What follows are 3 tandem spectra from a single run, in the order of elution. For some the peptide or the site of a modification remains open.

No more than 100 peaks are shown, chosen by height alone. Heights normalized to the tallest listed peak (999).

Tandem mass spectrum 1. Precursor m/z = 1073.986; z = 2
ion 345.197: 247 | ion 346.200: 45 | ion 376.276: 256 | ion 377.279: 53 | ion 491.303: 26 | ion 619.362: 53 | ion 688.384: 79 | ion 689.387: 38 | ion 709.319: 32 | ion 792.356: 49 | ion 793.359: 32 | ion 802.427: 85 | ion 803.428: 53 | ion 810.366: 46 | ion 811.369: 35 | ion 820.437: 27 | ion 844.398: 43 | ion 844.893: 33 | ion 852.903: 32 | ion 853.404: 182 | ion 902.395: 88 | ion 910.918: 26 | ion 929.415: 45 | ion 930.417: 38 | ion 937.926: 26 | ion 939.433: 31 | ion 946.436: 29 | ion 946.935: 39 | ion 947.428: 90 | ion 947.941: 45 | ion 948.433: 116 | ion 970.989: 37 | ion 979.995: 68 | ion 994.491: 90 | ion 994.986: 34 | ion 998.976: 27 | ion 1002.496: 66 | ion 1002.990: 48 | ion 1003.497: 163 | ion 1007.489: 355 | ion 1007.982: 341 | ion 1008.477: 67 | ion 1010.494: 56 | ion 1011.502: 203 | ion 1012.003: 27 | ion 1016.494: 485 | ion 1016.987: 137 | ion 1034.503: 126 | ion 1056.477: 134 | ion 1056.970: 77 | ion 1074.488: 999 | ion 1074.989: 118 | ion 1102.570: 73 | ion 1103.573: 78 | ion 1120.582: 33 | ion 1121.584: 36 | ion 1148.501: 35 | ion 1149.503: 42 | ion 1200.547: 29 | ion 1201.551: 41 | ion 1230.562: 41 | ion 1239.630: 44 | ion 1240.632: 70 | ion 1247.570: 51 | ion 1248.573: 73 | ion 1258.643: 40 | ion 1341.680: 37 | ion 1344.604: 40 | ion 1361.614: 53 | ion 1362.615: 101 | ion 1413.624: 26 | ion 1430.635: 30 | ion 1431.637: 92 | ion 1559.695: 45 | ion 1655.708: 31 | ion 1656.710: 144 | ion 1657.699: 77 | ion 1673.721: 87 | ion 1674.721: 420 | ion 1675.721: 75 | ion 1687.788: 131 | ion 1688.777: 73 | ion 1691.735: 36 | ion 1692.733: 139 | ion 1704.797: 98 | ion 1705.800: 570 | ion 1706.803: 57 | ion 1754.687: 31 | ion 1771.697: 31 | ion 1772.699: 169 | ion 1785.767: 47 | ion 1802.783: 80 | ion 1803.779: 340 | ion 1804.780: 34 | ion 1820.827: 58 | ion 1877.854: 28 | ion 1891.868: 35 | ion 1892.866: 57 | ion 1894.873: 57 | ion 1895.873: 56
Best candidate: [TMT6plex]-N[Deamidated]GC[Carbamidomethyl]FTHS[Phospho]NVNSQDK[TMT6plex]
Confidence: fairly high, 85%
Alternatives: anything else (very low, 15%)
Elemental formula: C80[13C]8H138N23[15N]2O33PS; Share of listed intensity explained: 20%
Explained peaks:
- y1, 376.276
- y2, 491.303
- y3, 619.362
- y5, 820.437
- y8, 1200.547
- y13, 1802.783
- b1, 345.197
- b4, 709.319
- b5, 810.366
- b6, 947.428
- b13, 1771.697
- y4-H2O, 688.384
- y5-H2O, 802.427
- y8-H3PO4, 1102.570
- y9-H3PO4, 1239.630
- y13-H3PO4, 1704.797
- y13-H3PO4++, 852.903
- b5-H2O, 792.356
- b6-H2O, 929.415
- b11-H3PO4, 1430.635
- b13-H3PO4, 1673.721
- b1 isotope, 346.200
- y1 isotope, 377.279
- y4-H2O isotope, 689.387
- b5-H2O isotope, 793.359
- y5-H2O isotope, 803.428
- b5 isotope, 811.369
- b6-H2O isotope, 930.417
- y8-H3PO4 isotope, 1103.573
- y8 isotope, 1201.551

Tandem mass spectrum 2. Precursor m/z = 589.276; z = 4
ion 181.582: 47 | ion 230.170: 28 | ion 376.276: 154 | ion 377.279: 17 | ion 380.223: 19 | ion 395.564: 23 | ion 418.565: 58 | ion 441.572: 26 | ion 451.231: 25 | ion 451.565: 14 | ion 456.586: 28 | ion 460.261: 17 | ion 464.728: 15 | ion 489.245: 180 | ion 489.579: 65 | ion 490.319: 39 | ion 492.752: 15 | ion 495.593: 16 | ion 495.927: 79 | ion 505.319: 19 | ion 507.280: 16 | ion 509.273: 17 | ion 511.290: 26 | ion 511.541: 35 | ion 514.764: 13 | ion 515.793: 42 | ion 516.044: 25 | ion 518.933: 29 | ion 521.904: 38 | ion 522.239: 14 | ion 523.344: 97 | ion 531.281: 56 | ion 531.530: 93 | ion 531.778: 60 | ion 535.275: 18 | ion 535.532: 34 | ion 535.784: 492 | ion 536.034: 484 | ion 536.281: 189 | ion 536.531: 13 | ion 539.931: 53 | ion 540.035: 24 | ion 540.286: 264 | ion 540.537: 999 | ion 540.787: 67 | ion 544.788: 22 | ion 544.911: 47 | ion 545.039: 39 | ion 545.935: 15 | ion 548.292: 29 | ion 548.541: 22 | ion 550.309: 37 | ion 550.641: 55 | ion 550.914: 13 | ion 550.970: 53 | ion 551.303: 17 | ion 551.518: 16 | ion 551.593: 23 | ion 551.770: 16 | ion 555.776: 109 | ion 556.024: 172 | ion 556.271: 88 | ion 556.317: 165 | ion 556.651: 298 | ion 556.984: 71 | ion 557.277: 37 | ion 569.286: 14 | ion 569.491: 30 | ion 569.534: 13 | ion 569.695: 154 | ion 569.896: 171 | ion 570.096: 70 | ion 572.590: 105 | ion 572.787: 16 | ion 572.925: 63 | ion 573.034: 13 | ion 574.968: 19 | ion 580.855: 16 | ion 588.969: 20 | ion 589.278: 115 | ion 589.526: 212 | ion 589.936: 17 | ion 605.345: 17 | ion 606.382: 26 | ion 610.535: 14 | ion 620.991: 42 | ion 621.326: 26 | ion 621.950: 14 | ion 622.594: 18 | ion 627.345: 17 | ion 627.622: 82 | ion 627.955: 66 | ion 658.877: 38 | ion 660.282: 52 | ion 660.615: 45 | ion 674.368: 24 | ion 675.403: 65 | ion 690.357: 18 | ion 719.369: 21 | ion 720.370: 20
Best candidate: [TMT6plex]-NEK[TMT6plex]RS[Phospho]ES[Phospho]NS[Phospho]TFK[TMT6plex]
Confidence: very low, 20%
Alternatives: [TMT6plex]-NEK[TMT6plex]RS[Phospho]ES[Phospho]NST[Phospho]FK[TMT6plex] (very low, 15%); anything else (medium, 65%)
Explained peaks, assuming the first:
- y1, 376.276
- y2, 523.344
- b8+++, 521.904
- b11+++, 660.282
- y3-H2O, 606.382
- precursor++++, 589.278
- intact tag, 230.170
- y1 isotope, 377.279
- b8+++ isotope, 522.239
- precursor++++ isotope, 589.526
- b11+++ isotope, 660.615

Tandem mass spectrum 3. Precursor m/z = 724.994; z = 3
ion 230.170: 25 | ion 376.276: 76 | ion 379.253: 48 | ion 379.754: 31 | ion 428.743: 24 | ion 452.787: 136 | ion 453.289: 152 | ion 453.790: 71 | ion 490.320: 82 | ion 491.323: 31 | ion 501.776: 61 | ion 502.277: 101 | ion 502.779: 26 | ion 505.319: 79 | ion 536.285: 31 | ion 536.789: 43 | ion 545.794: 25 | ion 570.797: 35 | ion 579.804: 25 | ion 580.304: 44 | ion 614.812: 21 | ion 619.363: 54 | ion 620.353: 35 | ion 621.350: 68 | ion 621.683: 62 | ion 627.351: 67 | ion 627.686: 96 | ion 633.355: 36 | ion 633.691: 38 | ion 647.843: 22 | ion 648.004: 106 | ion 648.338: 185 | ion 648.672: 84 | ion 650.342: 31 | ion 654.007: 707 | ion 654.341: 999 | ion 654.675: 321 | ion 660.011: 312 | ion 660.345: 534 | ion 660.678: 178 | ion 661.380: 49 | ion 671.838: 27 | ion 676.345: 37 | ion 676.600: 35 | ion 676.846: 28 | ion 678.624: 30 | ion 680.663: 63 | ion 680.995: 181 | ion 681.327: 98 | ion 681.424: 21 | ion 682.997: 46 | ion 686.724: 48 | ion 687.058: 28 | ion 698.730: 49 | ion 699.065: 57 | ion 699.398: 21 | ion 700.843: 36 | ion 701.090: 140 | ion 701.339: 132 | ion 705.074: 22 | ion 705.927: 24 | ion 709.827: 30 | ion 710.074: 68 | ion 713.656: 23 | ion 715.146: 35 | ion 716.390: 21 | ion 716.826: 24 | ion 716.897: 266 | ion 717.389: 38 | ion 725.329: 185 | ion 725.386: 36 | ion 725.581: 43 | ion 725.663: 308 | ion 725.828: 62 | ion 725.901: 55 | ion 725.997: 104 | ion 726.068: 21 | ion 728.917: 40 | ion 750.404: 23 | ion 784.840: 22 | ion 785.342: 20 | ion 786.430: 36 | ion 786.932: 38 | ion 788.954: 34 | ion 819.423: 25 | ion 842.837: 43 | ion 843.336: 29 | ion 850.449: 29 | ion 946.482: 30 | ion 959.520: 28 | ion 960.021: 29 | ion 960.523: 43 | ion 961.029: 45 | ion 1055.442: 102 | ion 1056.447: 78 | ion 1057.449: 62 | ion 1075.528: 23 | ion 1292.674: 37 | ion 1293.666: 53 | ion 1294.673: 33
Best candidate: [TMT6plex]-K[TMT6plex]S[Phospho]TFS[Phospho]SS[Phospho]MENK[TMT6plex]
Confidence: very low, 35%
Alternatives: [TMT6plex]-K[TMT6plex]ST[Phospho]FS[Phospho]SS[Phospho]MENK[TMT6plex] (very low, 30%); [TMT6plex]-K[TMT6plex]S[Phospho]TFSS[Phospho]S[Phospho]MENK[TMT6plex] (very low, 15%); [TMT6plex]-K[TMT6plex]ST[Phospho]FSS[Phospho]S[Phospho]MENK[TMT6plex] (very low, 10%)
Explained peaks, assuming the first:
- y1, 376.276
- y2, 490.320
- y3, 619.363
- y4, 750.404
- b4++, 501.776
- y5-H3PO4, 819.423
- b3-H3PO4++, 379.253
- b4-H3PO4++, 452.787
- b5-H3PO4++, 536.285
- b6-H3PO4++, 579.804
- intact tag, 230.170
- b3-H3PO4++ isotope, 379.754
- b4-H3PO4++ isotope, 453.289
- b4-H3PO4++ 2nd isotope, 453.790
- y2 isotope, 491.323

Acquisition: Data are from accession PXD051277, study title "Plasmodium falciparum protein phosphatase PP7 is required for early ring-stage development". Organism of origin: Plasmodium falciparum 3D7. Saponin-lysed schizont pellets, urea lysis, LysC/trypsin digestion, TMT10plex labelling and pooling, SMOAC (TiO2 then Fe-NTA) phosphopeptide enrichment, basic reversed-phase fractionation; Orbitrap Eclipse with HCD MS2 or SPS-MS3 acquisition. Recorded for this sample: strain: 3D7 DiCre PP7-HA:loxP; material: schizonts (saponin-lysed parasite pellet); medium: RPMI 1640 with Albumax II in human erythrocytes; extract: SMOAC phosphopeptide enrichment, basic reversed-phase fractionation; tmt channels: vehicle (DMSO) vs rapamycin-induced PP7 disruption, 5 each; fraction: fraction 4. Protease used: trypsin. The instrument in this experiment was Orbitrap Eclipse; ions were fragmented by CID.